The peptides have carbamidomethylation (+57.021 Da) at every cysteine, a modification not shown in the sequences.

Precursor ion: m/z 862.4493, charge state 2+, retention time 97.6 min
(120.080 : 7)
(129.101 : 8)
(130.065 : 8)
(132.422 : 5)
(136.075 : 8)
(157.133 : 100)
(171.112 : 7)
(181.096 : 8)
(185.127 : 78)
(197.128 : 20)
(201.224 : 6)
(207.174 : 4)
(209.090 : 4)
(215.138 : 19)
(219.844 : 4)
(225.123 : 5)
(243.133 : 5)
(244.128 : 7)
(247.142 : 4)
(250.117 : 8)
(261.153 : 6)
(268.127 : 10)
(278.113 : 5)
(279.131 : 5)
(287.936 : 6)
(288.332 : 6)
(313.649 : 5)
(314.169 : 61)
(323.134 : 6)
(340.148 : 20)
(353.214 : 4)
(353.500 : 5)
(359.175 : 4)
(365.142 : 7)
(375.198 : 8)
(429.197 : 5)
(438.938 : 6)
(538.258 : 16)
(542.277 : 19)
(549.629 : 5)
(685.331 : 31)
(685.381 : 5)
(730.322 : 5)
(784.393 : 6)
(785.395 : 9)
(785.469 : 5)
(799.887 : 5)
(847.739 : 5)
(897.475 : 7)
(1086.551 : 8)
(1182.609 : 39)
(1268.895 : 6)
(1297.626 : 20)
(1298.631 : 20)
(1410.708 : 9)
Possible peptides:
* AIEIDPTSIVFYNNK, 99%
Mods: none
Explained intensity: 71%
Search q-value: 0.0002
Source protein: Stress-induced-phosphoprotein 1 (bma-sti-1, A0A0J9Y4X1)
Species: Brugia malayi
Order not fixed by the main ion series: A1-I2, P6-S8, N14-K15
Peaks accounted for:
(120.080 : 7) [imm(F)]
(129.101 : 8) [y1-H2O]
(130.065 : 8) [n/a]
(132.422 : 5) [n/a]
(136.075 : 8) [imm(Y)]
(157.133 : 100) [a2]
(171.112 : 7) [n/a]
(181.096 : 8) [n/a]
(185.127 : 78) [b2]
(197.128 : 20) [n/a]
(201.224 : 6) [n/a]
(207.174 : 4) [n/a]
(209.090 : 4) [n/a]
(215.138 : 19) [IE-CO internal]
(219.844 : 4) [n/a]
(225.123 : 5) [IE-H2O internal]
(243.133 : 5) [IE internal]
(244.128 : 7) [y2-NH3]
(247.142 : 4) [VF internal]
(250.117 : 8) [YN-CO internal]
(261.153 : 6) [y2]
(268.127 : 10) [n/a]
(278.113 : 5) [YN internal]
(279.131 : 5) [n/a]
(287.936 : 6) [n/a]
(288.332 : 6) [n/a]
(313.649 : 5) [n/a]
(314.169 : 61) [b3]
(323.134 : 6) [n/a]
(340.148 : 20) [n/a]
(353.214 : 4) [n/a]
(353.500 : 5) [n/a]
(359.175 : 4) [n/a]
(365.142 : 7) [n/a]
(375.198 : 8) [y3]
(429.197 : 5) [n/a]
(438.938 : 6) [n/a]
(538.258 : 16) [y4]
(542.277 : 19) [b5]
(549.629 : 5) [n/a]
(685.331 : 31) [y5]
(685.381 : 5) [n/a]
(730.322 : 5) [n/a]
(784.393 : 6) [y6]
(785.395 : 9) [n/a]
(785.469 : 5) [n/a]
(799.887 : 5) [n/a]
(847.739 : 5) [n/a]
(897.475 : 7) [y7]
(1086.551 : 8) [n/a]
(1182.609 : 39) [y10]
(1268.895 : 6) [n/a]
(1297.626 : 20) [y11]
(1298.631 : 20) [y11 iso1]
(1410.708 : 9) [y12]

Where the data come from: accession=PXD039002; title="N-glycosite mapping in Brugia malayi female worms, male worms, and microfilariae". In terms of species, the sample is from Brugia malayi. Experimental condition: material: whole worms; time: adult female; treatment: PNGase F deglycosylation in 18O water; extract: total tryptic peptides (no enrichment). The protein sample was treated with trypsin for digestion. The spectra come from Q Exactive, and fragmentation was by HCD.